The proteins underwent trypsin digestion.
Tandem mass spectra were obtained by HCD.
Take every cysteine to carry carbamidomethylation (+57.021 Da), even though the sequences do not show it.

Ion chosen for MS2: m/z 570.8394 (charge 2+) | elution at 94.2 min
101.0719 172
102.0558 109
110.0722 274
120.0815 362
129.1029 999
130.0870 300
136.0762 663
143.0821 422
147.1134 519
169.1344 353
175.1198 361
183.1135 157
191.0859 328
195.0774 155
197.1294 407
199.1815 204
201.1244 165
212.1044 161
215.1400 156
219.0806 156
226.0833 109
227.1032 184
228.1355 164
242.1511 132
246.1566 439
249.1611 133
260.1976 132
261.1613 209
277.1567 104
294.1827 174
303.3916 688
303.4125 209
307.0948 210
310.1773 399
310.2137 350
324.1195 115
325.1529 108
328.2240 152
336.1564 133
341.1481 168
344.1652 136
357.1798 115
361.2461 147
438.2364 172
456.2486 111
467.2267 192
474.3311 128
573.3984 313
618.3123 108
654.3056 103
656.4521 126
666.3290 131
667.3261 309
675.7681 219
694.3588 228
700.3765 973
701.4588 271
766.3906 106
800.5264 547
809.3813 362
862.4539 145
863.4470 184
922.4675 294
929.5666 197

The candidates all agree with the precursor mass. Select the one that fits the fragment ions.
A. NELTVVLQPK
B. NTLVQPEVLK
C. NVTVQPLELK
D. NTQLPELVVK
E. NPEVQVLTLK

E, namely NPEVQVLTLK.

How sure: confident
Interpreted peaks: Imm-Q 101.0719, Imm-E 102.0558, y1-H2O 129.1029, y1-NH3 130.0870, y1 147.1134, b2-NH3 195.0774, b2 212.1044, y2 260.1976, int(LTL-H2O) 310.2137, b3-NH3 324.1195, int(LTL) 328.2240, b3 341.1481, int(EVQ) 357.1798, y3 361.2461, int(EVQV) 456.2486, y4 474.3311, y5 573.3984, y6 701.4588, y7 800.5264, y8 929.5666
Likely interfering peptide: SMLDNIYER (2+), giving y1 175.1198, b2 219.0806, y3 467.2267, y5 694.3588, y6 809.3813, y7 922.4675